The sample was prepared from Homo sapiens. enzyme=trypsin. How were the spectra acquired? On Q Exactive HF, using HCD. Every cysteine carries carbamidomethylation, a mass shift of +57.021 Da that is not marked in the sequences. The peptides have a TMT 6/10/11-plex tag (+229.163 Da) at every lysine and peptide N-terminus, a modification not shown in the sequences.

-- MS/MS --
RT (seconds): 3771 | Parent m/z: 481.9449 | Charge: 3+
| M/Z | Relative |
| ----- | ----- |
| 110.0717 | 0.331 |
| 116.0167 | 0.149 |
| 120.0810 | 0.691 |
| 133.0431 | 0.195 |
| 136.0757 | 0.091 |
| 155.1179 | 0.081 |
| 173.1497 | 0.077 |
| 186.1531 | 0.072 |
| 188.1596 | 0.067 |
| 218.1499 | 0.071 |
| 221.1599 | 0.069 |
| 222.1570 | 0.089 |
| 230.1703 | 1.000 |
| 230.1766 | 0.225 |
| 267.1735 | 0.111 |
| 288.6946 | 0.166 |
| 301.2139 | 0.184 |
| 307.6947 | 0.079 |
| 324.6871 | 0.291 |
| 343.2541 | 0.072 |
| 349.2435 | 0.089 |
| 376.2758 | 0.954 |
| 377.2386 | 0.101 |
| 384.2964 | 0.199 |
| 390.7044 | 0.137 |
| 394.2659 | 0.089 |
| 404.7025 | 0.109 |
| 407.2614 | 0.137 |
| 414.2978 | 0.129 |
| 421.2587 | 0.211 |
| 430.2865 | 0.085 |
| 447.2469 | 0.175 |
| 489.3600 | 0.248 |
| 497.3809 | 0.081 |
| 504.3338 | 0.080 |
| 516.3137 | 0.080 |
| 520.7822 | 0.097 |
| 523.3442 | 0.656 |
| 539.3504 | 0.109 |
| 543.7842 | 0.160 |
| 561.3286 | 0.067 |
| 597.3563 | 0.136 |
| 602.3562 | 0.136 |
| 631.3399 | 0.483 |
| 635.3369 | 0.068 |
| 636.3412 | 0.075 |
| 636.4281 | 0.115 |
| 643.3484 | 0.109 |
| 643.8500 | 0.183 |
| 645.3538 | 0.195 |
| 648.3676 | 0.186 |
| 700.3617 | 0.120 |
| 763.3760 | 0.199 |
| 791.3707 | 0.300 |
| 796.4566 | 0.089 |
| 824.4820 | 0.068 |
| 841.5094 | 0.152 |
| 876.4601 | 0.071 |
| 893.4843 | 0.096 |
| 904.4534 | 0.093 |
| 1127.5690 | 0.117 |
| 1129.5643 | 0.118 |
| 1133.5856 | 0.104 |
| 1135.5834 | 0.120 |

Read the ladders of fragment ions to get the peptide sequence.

A precursor at m/z 481.9449 with charge 3+ means a neutral mass of 1442.813 Da.

We read the y series from the C-terminus, starting from water plus a proton (19.018):
y1 376.2758: +357.2580 = K(+229.16)
y2 523.3442: +147.0684 = F
y3 636.4281: +113.0839 = L/I
y4 796.4566: +160.0285 = C(+57.02)
Interval from the last y ion to the full peptide (MH+): 647.36 = unidentified residues

Stepping through the b ions from the N-terminus, beginning from a proton (1.007):
b1 377.2386: +376.2313 = F with the terminal +229.16
b3 648.3676: +271.1290 = possibly D + R

These steps get as far as F<gap 271.1290>CLFK, leaving the gaps open. Each L may be isoleucine.

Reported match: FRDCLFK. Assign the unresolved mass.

- RD: calculated 271.128, observed 271.1290
The whole peptide comes to 1442.811 Da, against 1442.813 measured.

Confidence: very high
Fragment ions: tag ion = 230.1703 | y1 = 376.2758 | imm. F = 120.0810 | y2 = 523.3442 | b3-NH3 = 631.3399 | b4-NH3 = 791.3707 | b3++ = 324.6871 | imm. C(cam) = 133.0431 | b3 = 648.3676 | y3 = 636.4281 | b2++ = 267.1735 | b4++ = 404.7025 | b1 = 377.2386 | b5-NH3 = 904.4534 | y4 = 796.4566 | a1 = 349.2435 | b2-NH3 = 516.3137